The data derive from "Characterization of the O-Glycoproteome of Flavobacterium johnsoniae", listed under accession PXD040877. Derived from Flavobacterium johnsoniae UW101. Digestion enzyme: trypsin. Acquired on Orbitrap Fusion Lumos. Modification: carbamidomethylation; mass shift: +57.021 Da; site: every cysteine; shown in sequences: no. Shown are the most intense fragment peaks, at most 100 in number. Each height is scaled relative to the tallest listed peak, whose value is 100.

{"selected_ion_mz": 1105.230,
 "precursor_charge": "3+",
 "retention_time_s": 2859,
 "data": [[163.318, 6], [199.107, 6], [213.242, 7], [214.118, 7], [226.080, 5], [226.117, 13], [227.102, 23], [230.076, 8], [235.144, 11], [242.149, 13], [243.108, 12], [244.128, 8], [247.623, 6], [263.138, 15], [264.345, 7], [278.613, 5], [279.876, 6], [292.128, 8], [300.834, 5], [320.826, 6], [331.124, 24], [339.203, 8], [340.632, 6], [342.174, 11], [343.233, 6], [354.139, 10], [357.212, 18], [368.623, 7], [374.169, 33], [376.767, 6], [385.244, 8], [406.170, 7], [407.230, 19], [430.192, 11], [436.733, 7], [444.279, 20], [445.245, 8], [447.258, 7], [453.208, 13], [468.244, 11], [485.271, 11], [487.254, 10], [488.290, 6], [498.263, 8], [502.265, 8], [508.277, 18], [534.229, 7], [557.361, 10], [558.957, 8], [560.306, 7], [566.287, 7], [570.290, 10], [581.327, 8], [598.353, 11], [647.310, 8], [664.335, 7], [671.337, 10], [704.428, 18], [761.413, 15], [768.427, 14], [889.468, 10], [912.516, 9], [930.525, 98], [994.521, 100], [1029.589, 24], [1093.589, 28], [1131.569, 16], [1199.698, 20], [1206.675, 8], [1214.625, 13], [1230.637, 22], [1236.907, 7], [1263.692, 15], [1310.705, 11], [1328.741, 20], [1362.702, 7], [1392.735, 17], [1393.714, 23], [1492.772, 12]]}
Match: DKIQLYQNQVYVTDNVEGIVPEFLTM(+15.99)LK
Confidence in the match: 0.99
PTMs: oxidation on M26
Formula: C150H237N35O47S
Calculated monoisotopic mass: 3312.6952 Da
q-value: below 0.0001
From protein: Heat shock protein Hsp90 (Fjoh_0260, A5FND0)
Neutral mass: 3312.668 Da
Stretches of unproven order: D1-K2, T13-V16, P21-E22, F23-L24, M26-K28
Peak assignments: 994.521 is y8; 930.525 is y8-CH4SO; 374.169 is int PEF; 1093.589 is y9; 1029.589 is y9-CH4SO; 331.124 is int TDN; 1393.714 is b11; 227.102 is b2-NH3; 1230.637 is b10; 444.279 is y4-CH4SO; 1199.698 is y11-CH4SO; 1328.741 is y12-CH4SO; 407.230 is y3; 508.277 is y4; 357.212 is b3; 704.428 is y6-CH4SO; 1392.735 is y12; 1131.569 is b9; 1263.692 is y11; 761.413 is b6; 263.138 is int VY; 768.427 is y6; 226.117 is b2-H2O; 242.149 is int IQ; 243.108 is int QN; 1492.772 is b12; 468.244 is b4-NH3; 485.271 is b4; 342.174 is int NQV; 430.192 is int VTDN; 235.144 is int VY-CO; 598.353 is b5; 487.254 is int PEFL; 889.468 is b7; 557.361 is y5-CH4SO; 292.128 is int YQ; 244.128 is b2; 581.327 is b5-NH3; 339.203 is b3-H2O; 230.076 is int DN; 1206.675 is y10; 502.265 is b8 2+; 445.245 is b7 2+; 534.229 is int YQNQ; 406.170 is int YQN; 214.118 is int NV; 566.287 is b9 2+; 343.233 is y3-CH4SO